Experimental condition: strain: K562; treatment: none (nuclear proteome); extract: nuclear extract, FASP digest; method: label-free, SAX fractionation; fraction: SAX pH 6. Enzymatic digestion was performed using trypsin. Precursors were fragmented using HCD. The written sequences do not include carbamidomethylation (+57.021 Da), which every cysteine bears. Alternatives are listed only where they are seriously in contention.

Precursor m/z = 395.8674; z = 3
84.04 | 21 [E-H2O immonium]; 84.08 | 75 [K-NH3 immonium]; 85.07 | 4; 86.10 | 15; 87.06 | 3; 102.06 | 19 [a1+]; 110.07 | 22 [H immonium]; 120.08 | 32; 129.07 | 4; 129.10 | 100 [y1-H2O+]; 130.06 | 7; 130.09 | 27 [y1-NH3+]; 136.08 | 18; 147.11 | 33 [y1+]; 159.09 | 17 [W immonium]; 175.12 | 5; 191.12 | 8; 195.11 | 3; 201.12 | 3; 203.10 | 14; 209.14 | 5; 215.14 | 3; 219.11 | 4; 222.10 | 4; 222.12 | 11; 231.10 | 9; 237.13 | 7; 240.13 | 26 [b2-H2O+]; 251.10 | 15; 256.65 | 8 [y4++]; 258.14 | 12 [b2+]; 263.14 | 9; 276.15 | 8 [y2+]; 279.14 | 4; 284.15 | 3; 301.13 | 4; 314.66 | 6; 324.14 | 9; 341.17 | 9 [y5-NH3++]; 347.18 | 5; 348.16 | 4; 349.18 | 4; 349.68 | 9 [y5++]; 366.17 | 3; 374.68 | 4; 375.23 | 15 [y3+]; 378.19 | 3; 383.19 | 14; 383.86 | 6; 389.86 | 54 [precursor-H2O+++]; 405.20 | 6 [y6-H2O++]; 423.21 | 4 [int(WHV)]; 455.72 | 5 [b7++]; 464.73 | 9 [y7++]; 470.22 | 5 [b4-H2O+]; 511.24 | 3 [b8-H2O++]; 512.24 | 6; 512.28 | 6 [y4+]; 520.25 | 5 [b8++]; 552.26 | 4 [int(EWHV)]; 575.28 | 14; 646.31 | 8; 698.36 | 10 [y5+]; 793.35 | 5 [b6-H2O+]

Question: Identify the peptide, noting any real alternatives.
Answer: EKTEWHVEK (99%)

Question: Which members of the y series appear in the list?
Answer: y1, y2, y3, y4, y5 and y7.

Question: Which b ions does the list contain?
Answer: b2, b7 and b8.

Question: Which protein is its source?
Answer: Probable JmjC domain-containing histone demethylation protein 2C (JMJD1C, Q15652), residues 1285 to 1293.